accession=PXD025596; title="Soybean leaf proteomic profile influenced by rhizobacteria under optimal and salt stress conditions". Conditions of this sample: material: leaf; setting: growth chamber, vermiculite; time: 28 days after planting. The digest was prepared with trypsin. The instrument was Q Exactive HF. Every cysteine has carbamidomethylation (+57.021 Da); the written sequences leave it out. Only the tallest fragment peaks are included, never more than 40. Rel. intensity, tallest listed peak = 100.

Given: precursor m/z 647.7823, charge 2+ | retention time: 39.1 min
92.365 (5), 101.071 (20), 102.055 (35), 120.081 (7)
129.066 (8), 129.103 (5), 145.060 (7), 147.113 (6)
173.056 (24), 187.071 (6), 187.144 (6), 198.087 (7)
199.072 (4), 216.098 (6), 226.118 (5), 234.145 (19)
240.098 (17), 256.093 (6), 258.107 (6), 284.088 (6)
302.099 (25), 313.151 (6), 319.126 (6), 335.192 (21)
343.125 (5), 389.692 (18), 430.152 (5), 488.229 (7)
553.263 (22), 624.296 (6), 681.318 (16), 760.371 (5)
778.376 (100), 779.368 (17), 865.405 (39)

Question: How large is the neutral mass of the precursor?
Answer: From (m/z − 1.00728) × 2 we get 1293.550 Da.

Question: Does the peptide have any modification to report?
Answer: Modifications to report: none.

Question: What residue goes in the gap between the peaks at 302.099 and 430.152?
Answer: The residue mass of glutamine (Q) is 128.059, which matches the gap of 128.053.

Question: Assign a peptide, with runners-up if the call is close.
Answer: DGEQSPGASMTSK
Probability: 0.99

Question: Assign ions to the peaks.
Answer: 147.11 is y1, 234.15 is y2, 335.19 is y3, 553.26 is y5, 624.30 is y6, 681.32 is y7, 778.38 is y8, 389.69 is y8++, 865.41 is y9, 173.06 is b2, 302.10 is b3, 430.15 is b4, 129.10 is y1-H2O, 760.37 is y8-H2O, 488.23 is y10-H2O++, 284.09 is b3-H2O, 145.06 is a2, 129.07 is internal GA, 187.07 is internal GE, 198.09 is internal QS-H2O, 216.10 is internal QS, 226.12 is internal PGA, 240.10 is internal EQ-H2O, 258.11 is internal EQ, 313.15 is internal QSP, 101.07 is Imm-Q, 102.06 is Imm-E

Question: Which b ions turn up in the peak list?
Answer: b2, b3 and b4.

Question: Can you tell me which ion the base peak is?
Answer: The m/z 778.376 peak is y8, meaning the last 8 residues (PGASMTSK), charge 1+.

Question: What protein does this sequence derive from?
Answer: 2-isopropylmalate synthase (LOC100812918, I1NJA3), residues 90 to 102 (shared; other genes: 1).